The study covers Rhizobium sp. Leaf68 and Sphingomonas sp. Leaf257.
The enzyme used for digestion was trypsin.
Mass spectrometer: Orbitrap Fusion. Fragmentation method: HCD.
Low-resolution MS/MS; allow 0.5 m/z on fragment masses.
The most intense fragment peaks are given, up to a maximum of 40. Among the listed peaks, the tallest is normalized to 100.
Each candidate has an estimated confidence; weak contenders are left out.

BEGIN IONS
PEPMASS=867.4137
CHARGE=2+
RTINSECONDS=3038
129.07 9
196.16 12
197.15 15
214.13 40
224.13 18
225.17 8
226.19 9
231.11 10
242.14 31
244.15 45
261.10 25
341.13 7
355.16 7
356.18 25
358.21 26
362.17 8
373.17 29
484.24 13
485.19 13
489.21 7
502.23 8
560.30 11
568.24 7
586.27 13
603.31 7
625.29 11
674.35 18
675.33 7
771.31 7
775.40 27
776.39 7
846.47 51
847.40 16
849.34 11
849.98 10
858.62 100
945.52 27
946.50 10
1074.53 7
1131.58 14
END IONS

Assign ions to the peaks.
y2	244.15
y3	358.21
y4	489.21
y5	560.30
y6	674.35
y7	775.40
y8	846.47
y9	945.52
y10	1074.53
y11	1131.58
b2	242.14
b3	373.17
b4	502.23
b5	603.31
y1-18	129.07
y2-18	226.19
y3-17	341.13
b2-18	224.13
b3-18	355.16
b3-17	356.18
b4-18	484.24
b5-17	586.27
b7-18	771.31
a2	214.13
p-18(2+)	858.62
y6 13C	675.33
y7 13C	776.39
y8 13C	847.40
y9 13C	946.50

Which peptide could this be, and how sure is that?
QLMETGEVATNAMNPK
Assignment confidence: very high, 99%

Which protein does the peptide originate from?
SRPBCC family protein (N4G62_01640, A0ABU5LLC8, Sphingomonas sanguinis), residues 174 to 189.

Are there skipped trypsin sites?
No, none.

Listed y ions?
y2, y3, y4, y5, y6, y7, y8, y9, y10 and y11.